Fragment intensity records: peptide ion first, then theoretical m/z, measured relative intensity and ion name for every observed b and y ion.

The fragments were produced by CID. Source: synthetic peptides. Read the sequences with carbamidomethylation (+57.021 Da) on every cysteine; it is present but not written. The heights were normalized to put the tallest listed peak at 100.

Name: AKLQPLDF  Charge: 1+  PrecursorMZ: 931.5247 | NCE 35
    (313.2234, 2) = b3+
    (394.1973, 2) = y3+
    (441.2820, 24) = b4+
    (491.2500, 51) = y4+
    (538.3348, 3) = b5+
    (619.3086, 13) = y5+
    (651.4188, 16) = b6+
    (732.3926, 5) = y6+
    (766.4457, 100) = b7+
    (860.4876, 6) = y7+

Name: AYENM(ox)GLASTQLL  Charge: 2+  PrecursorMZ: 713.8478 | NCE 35
    (235.1077, 4) = b2+
    (245.1860, 11) = y2+
    (364.1503, 6) = b3+
    (373.2445, 9) = y3+
    (474.2922, 21) = y4+
    (478.1932, 6) = b4+
    (561.3243, 64) = y5+
    (625.2286, 30) = b5+
    (632.3614, 100) = y6+
    (682.2501, 21) = b6+
    (745.4454, 4) = y7+
    (795.3342, 94) = b7+
    (802.4669, 26) = y8+
    (866.3713, 100) = b8+
    (949.5023, 11) = y9+
    (953.4033, 28) = b9+
    (1054.4509, 15) = b10+
    (1063.5452, 34) = y10+
    (1182.5095, 51) = b11+
    (1295.5936, 4) = b12+

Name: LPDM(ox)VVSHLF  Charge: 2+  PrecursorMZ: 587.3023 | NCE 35
    (211.1441, 2) = b2+
    (279.1703, 10) = y2+
    (326.1711, 2) = b3+
    (416.2292, 7) = y3+
    (448.2207, 100) = b8++
    (473.2065, 10) = b4+
    (482.2339, 4) = y8++
    (503.2613, 13) = y4+
    (504.7628, 52) = b9++
    (530.7603, 64) = y9++
    (572.2748, 6) = b5+
    (602.3297, 8) = y5+
    (671.3433, 9) = b6+
    (701.3981, 5) = y6+
    (758.3753, 5) = b7+
    (848.4335, 3) = y7+
    (895.4342, 35) = b8+
    (963.4604, 8) = y8+
    (1008.5182, 4) = b9+
    (1060.5132, 3) = y9+

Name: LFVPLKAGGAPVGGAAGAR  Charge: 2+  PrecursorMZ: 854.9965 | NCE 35
    (261.1598, 2) = b2+
    (360.2282, 2) = b3+
    (374.2146, 1) = y4+
    (502.2732, 2) = y6+
    (559.2947, 4) = y7+
    (570.3650, 13) = b5+
    (626.8597, 2) = y15++
    (658.3631, 1) = y8+
    (675.3860, 100) = y16++
    (698.4600, 2) = b6+
    (724.9202, 18) = y17++
    (755.4158, 32) = y9+
    (767.9407, 2) = b18++
    (769.4971, 11) = b7+
    (798.4545, 4) = y18++
    (826.5186, 14) = b8+
    (883.5400, 13) = b9+
    (940.4959, 38) = y12+
    (954.5771, 6) = b10+
    (1011.5330, 48) = y13+
    (1139.6279, 8) = y14+
    (1150.6982, 2) = b12+
    (1252.7120, 2) = y15+
    (1335.7783, 2) = b15+
    (1349.7648, 16) = y16+
    (1448.8333, 1) = y17+
    (1534.8740, 1) = b18+

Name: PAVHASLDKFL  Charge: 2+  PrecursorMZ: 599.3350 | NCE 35
    (268.1656, 4) = b3+
    (279.1703, 12) = y2+
    (405.2245, 8) = b4+
    (407.2653, 8) = y3+
    (460.2534, 16) = b9++
    (465.7558, 5) = y8++
    (476.2616, 13) = b5+
    (515.2900, 7) = y9++
    (522.2922, 4) = y4+
    (533.7877, 100) = b10++
    (550.8086, 2) = y10++
    (563.2936, 5) = b6+
    (635.3763, 2) = y5+
    (676.3777, 8) = b7+
    (722.4083, 10) = y6+
    (791.4046, 22) = b8+
    (793.4454, 13) = y7+
    (919.4996, 26) = b9+
    (930.5043, 13) = y8+
    (1029.5728, 3) = y9+

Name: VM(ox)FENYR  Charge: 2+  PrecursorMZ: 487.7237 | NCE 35
    (175.1190, 1) = y1+
    (247.1111, 23) = b2+
    (338.1823, 3) = y2+
    (394.1795, 4) = b3+
    (438.1895, 17) = y6++
    (452.2252, 6) = y3+
    (523.2221, 2) = b4+
    (581.2678, 10) = y4+
    (637.2650, 1) = b5+
    (728.3362, 100) = y5+
    (875.3716, 5) = y6+

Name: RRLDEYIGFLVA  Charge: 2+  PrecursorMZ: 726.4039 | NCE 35
    (313.2095, 6) = b2+
    (417.2169, 11) = b6++
    (426.2935, 3) = b3+
    (473.7589, 8) = b7++
    (502.2696, 21) = b8++
    (506.2973, 2) = y5+
    (541.3205, 48) = b4+
    (575.8038, 87) = b9++
    (619.3813, 21) = y6+
    (632.3458, 100) = b10++
    (648.3533, 2) = y11++
    (670.3631, 5) = b5+
    (681.8801, 86) = b11++
    (782.4447, 2) = y7+
    (833.4265, 3) = b6+
    (911.4873, 6) = y8+
    (946.5105, 3) = b7+
    (1003.5320, 3) = b8+
    (1150.6003, 4) = b9+
    (1263.6844, 2) = b10+
    (1295.6995, 2) = y11+

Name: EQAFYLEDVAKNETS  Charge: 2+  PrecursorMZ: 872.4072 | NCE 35
    (258.1085, 2) = b2+
    (329.1456, 4) = b3+
    (336.1401, 2) = y3+
    (432.2089, 7) = y8++
    (450.1831, 7) = y4+
    (476.2140, 6) = b4+
    (553.2722, 2) = y10++
    (578.2780, 60) = y5+
    (639.2773, 13) = b5+
    (647.8193, 2) = b11++
    (649.3151, 52) = y6+
    (704.8408, 13) = b12++
    (708.3381, 2) = y12++
    (743.8566, 2) = y13++
    (748.3835, 19) = y7+
    (752.3614, 21) = b6+
    (769.3621, 51) = b13++
    (819.8859, 100) = b14++
    (863.4105, 26) = y8+
    (881.4039, 8) = b7+
    (992.4531, 38) = y9+
    (996.4309, 13) = b8+
    (1095.4993, 38) = b9+
    (1105.5371, 41) = y10+
    (1166.5364, 54) = b10+
    (1268.6005, 32) = y11+
    (1294.6313, 29) = b11+
    (1408.6743, 10) = b12+
    (1415.6689, 12) = y12+
    (1486.7061, 13) = y13+
    (1537.7169, 22) = b13+

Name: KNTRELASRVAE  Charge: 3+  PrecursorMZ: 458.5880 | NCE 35
    (148.0604, 2) = y1+
    (371.7140, 2) = b6++
    (373.2138, 1) = y7++
    (407.2325, 3) = b7++
    (437.7351, 9) = y8++
    (515.7856, 2) = y9++
    (561.2991, 9) = y5+
    (566.3094, 19) = y10++
    (578.3333, 1) = b10++
    (613.8518, 9) = b11++
    (623.3309, 100) = y11++
    (629.3365, 6) = b5+
    (632.3362, 9) = y6+
    (745.4203, 2) = y7+

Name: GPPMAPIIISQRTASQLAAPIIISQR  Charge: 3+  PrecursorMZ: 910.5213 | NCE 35
    (383.1747, 2) = b4+
    (390.2096, 2) = y3+
    (454.2119, 10) = b5+
    (503.2936, 2) = y4+
    (616.3777, 2) = y5+
    (631.3579, 1) = b12++
    (648.8853, 1) = y12++
    (664.3487, 2) = b7+
    (684.4039, 1) = y13++
    (717.4003, 3) = b14++
    (729.4617, 3) = y6+
    (734.9277, 2) = y14++
    (760.9163, 2) = b15++
    (777.4327, 5) = b8+
    (812.9783, 4) = y15++
    (824.9456, 5) = b16++
    (826.5145, 29) = y7+
    (877.0076, 3) = y16++
    (881.4876, 16) = b17++
    (890.5168, 5) = b9+
    (897.5516, 16) = y8+
    (917.0062, 3) = b18++
    (920.5236, 7) = y17++
    (952.5248, 23) = b19++
    (968.5887, 14) = y9+
    (977.5488, 12) = b10+
    (1001.0511, 2) = b20++
    (1033.6077, 4) = y19++
    (1057.5931, 3) = b21++
    (1081.6729, 5) = y10+
    (1090.1497, 5) = y20++
    (1105.6074, 2) = b11+
    (1114.1353, 3) = b22++
    (1138.6760, 100) = y21++
    (1170.6772, 6) = b23++
    (1174.1946, 15) = y22++
    (1209.7313, 3) = y11+
    (1239.7148, 7) = y23++
    (1261.7085, 1) = b12+
    (1278.2225, 2) = b25++
    (1288.2412, 43) = y24++
    (1296.7634, 2) = y12+
    (1433.7933, 1) = b14+

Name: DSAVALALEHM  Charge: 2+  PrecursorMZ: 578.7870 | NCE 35
    (203.0663, 3) = b2+
    (274.1034, 14) = b3+
    (287.1172, 11) = y2+
    (373.1718, 34) = b4+
    (416.1598, 29) = y3+
    (442.2390, 3) = y8++
    (444.2089, 22) = b5+
    (477.7575, 4) = y9++
    (504.2614, 100) = b10++
    (521.2735, 2) = y10++
    (529.2439, 54) = y4+
    (557.2930, 39) = b6+
    (600.2810, 47) = y5+
    (628.3301, 46) = b7+
    (713.3651, 40) = y6+
    (741.4141, 28) = b8+
    (784.4022, 78) = y7+
    (870.4567, 15) = b9+
    (883.4706, 14) = y8+
    (954.5077, 10) = y9+
    (1007.5156, 36) = b10+

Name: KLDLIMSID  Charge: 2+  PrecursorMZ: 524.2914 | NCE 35
    (242.1863, 2) = b2+
    (247.1288, 10) = y2+
    (334.1609, 19) = y3+
    (357.2133, 2) = b3+
    (357.7146, 1) = b6++
    (401.2306, 9) = b7++
    (457.7726, 30) = b8++
    (465.2014, 100) = y4+
    (470.2973, 20) = b4+
    (578.2854, 15) = y5+
    (583.3813, 90) = b5+
    (691.3695, 4) = y6+
    (714.4219, 52) = b6+
    (801.4539, 46) = b7+
    (806.3964, 2) = y7+
    (914.5380, 52) = b8+

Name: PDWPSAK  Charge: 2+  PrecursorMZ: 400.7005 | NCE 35
    (147.1128, 6) = y1+
    (213.0870, 49) = b2+
    (218.1499, 5) = y2+
    (305.1819, 7) = y3+
    (496.2191, 2) = b4+
    (583.2511, 2) = b5+
    (588.3140, 100) = y5+
    (654.2882, 6) = b6+
    (703.3409, 56) = y6+